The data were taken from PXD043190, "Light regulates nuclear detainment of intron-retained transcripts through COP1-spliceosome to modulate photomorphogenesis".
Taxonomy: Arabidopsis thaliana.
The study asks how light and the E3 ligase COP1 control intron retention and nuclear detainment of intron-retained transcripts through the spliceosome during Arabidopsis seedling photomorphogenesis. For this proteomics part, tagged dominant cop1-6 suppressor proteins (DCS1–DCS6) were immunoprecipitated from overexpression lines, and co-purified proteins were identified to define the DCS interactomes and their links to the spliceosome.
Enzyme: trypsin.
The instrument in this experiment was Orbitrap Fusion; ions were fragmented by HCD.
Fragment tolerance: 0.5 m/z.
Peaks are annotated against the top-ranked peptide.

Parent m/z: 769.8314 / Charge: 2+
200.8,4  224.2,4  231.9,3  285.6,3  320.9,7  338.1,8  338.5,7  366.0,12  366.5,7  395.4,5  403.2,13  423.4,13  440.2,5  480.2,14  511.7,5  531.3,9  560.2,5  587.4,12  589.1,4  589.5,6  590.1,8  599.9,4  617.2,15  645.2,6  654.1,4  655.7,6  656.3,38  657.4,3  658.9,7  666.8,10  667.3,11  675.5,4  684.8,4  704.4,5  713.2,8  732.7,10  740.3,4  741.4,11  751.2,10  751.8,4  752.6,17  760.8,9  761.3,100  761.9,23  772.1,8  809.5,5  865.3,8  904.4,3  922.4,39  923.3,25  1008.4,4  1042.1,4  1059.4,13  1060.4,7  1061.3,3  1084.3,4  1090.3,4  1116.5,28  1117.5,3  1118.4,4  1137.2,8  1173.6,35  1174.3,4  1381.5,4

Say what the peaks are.
y5 at 403.2; y6 +Q at 531.3; y8 +GY at 751.2; y10 +GG at 865.3; y11 +G at 922.4; y12 +H at 1059.4; y13 +G at 1116.5; y14 +G at 1173.6; y14^2 at 587.4; y18^2 at 741.4; b5 at 366.0; b7 +GG at 480.2; b8 +H at 617.2; b13 at 1008.4; y11-18 at 904.4; b14-18 at 1118.4; a5 at 338.1; b6 or b12^2 at 423.4; b10-18 or y17^2 at 713.2; precursor-18^2 at 761.3; y11 M+1 at 923.3; y12 M+1 at 1060.4; y13 M+1 at 1117.5

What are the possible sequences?
* GGGGHGGHGGGGYQGGGGR - 99%

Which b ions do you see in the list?
b5, b7, b8 and b13.

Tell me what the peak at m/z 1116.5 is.
Assignment for m/z 1116.5: y13, i.e. the last 13 residues (GHGGGGYQGGGGR), charge 1+.

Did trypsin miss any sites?
No missed cleavages.